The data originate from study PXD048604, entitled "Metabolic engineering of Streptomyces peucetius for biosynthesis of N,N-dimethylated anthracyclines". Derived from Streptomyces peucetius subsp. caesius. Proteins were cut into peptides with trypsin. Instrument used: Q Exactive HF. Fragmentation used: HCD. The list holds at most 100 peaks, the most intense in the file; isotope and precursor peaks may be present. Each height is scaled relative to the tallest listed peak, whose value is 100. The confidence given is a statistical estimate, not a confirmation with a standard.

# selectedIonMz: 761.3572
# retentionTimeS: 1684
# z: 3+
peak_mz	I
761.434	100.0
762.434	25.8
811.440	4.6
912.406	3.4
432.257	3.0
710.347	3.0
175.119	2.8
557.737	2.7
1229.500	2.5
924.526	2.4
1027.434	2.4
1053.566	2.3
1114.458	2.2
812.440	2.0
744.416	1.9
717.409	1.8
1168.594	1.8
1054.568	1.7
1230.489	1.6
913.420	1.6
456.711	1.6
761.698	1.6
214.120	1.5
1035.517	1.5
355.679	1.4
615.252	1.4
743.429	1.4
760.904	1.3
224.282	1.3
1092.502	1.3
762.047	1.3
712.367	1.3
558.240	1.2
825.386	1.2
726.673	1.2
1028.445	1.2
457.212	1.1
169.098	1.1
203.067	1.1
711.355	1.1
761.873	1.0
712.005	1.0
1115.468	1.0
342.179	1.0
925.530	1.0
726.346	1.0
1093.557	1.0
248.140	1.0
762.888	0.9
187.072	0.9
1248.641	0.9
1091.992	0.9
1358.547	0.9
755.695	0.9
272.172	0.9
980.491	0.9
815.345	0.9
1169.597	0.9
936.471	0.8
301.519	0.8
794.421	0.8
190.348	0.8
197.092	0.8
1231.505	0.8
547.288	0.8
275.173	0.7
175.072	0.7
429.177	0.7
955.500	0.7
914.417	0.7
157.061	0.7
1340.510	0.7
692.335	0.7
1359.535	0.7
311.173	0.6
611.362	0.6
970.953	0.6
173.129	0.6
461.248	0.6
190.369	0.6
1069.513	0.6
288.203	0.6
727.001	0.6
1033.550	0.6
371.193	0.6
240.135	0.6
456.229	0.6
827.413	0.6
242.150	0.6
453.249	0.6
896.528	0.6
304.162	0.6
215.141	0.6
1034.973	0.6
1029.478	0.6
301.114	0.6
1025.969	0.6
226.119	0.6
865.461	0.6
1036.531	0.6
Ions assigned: 432.26 (y3) | 547.29 (y4) | 710.35 (y5) | 355.68 (y5++) | 825.39 (y6) | 912.41 (y7) | 456.71 (y7++) | 1027.43 (y8) | 1114.46 (y9) | 557.74 (y9++) | 1229.50 (y10) | 615.25 (y10++) | 1358.55 (y11) | 970.95 (y16++) | 1034.97 (y17++) | 1091.99 (y18++) | 214.12 (b2) | 342.18 (b3) | 611.36 (b5) | 811.44 (b7) | 924.53 (b8) | 1053.57 (b9) | 1168.59 (b10) | 692.34 (y5-H2O) | 1340.51 (y11-H2O) | 1025.97 (y17-H2O++) | 197.09 (b2-NH3) | 794.42 (b7-NH3) | 896.53 (a8) | 755.70 (p-NH3+++) | 175.07 (internal N[Deamidated]S-CO) | 203.07 (internal N[Deamidated]S) | 242.15 (internal QI) | 457.21 (y7++ M+1) | 558.24 (y9++ M+1) | 711.36 (y5 M+1) | 812.44 (b7 M+1) | 925.53 (b8 M+1) | 1028.45 (y8 M+1) | 1054.57 (b9 M+1) | 1092.50 (y18++ M+1) | 1115.47 (y9 M+1) | 1169.60 (b10 M+1)
Peptide: VNQIRAEIEN[Deamidated]SDSDYDREK, 99%
Intensity explained: 26%
Bonds covered: 14 of 18
Protein match: Chaperonin GroEL (groL, A0ABY6I7C9)
Location: 344-362
Observed mass: 2281.050 Da